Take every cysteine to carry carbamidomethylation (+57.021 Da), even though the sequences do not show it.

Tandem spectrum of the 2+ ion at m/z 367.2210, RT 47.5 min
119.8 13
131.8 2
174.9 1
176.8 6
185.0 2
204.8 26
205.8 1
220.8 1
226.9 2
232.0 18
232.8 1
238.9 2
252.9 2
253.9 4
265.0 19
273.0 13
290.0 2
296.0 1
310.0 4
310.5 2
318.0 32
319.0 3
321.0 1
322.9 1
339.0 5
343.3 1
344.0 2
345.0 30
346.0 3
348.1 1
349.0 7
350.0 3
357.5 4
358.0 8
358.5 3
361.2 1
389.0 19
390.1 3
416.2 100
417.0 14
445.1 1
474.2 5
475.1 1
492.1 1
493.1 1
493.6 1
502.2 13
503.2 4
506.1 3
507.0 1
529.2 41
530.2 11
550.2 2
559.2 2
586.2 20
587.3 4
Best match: FGIALGR (confidence 99%)
Modified residues: none
Theoretical neutral mass: 732.4283 Da
Backbone bonds with an ion: 5 of 6
Neutral mass: 732.427 Da
Residues whose order the peaks leave open: G6-R7
What each peak is: 204.8 is b2, 232.0 is y2, 265.0 is y5(2+), 290.0 is a3, 318.0 is b3, 345.0 is y3, 358.0 is p-18(2+), 389.0 is b4, 390.1 is b4 isotope, 416.2 is y4, 417.0 is y4 isotope, 474.2 is a5, 502.2 is b5, 503.2 is b5 isotope, 529.2 is y5, 530.2 is y5 isotope, 586.2 is y6, 587.3 is y6 isotope

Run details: Organism: Rhizobium cf. leguminosarum. The proteins underwent trypsin digestion. Mass spectrometer: LTQ Orbitrap Elite. Fragmentation method: CID. Fragment masses are of low resolution, good to about 0.5 m/z.